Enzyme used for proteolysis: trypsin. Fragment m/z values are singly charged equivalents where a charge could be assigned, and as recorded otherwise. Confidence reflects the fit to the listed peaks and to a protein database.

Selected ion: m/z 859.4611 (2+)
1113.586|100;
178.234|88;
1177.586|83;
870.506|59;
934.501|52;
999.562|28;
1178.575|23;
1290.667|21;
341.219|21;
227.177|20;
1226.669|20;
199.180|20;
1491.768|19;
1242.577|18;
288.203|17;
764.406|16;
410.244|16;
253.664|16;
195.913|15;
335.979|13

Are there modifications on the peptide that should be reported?
Yes. To report: oxidation on M11.

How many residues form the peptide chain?
15 residues.

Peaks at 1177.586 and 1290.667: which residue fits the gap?
Peak-to-peak difference 113.081; matches leucine or isoleucine (L/I), residue mass 113.084.

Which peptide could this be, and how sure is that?
LINSLNEGLSM[+15.9949]LEIR
Conf.: confident, 99%

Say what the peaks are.
1113.586 is y(10)-CH4SO, 1177.586 is y(10), 870.506 is y(8)-CH4SO, 934.501 is y(8), 1290.667 is y(11), 341.219 is b(3), 227.177 is b(2), 1226.669 is y(11)-CH4SO, 199.180 is a(2), 1491.768 is y(13), 288.203 is y(2), 764.406 is y(6), 410.244 is b(4)-H2O

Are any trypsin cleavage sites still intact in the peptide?
Zero.

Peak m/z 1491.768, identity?
The peak at m/z 1491.768 comes from y(13), that is, the last 13 residues (NSLNEGLSMLEIR), charge 1+.